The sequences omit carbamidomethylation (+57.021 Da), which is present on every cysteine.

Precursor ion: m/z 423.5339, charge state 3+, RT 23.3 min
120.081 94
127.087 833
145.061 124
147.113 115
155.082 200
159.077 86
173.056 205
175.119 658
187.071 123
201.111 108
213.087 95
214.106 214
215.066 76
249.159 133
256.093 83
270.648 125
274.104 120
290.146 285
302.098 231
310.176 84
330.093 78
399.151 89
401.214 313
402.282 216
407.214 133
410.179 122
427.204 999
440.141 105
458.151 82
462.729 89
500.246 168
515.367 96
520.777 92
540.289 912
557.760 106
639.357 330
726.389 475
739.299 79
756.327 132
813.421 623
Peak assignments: y1 +R at 175.119 | y2 +D at 290.146 | y3 +H at 427.204 | y3^2 at 214.106 | y4 +I at 540.289 | y4^2 at 270.648 | y5 +V at 639.357 | y6 +S at 726.389 | y7 +S at 813.421 | y7^2 at 407.214 | y9^2 +GE at 500.246 | y10^2 +N[+0.9840] at 557.760 | b2 +GP at 155.082 | y3-NH3 at 410.179 | y8-H2O^2 at 462.729 | a2 at 127.087 | internal-N[+0.9840]G-CO at 145.061 | internal-GE-CO at 159.077 | internal-N[+0.9840]G at 173.056 | internal-GE at 187.071 | internal-PN[+0.9840] at 213.087 | internal-GES-H2O at 256.093 | internal-GES at 274.104 | internal-N[+0.9840]GE at 302.098 | internal-PN[+0.9840]GE at 399.151
Best match: GPN[+0.9840]GESSVIHDR 0.99
Mods: deamidation on N3
Share of listed intensity explained: 80%
Bond coverage: 9 of 11
Protein: Periplakin (PPL, O60437)
Residues: 1702-1713
Taxon: Homo sapiens
Precursor neutral mass: 1267.580 Da
Residues whose order the peaks leave open: G1-P2, G4-E5

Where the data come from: Taxonomy: Homo sapiens. Recorded for this sample: clinical group: histologically normal; time: adult; material: pancreas; extract: basic reversed-phase peptide fractionation; method: basic reversed-phase fractionation, LTQ Orbitrap Elite; fraction: 11. Digestion was done with trypsin. Fragmentation was done with HCD.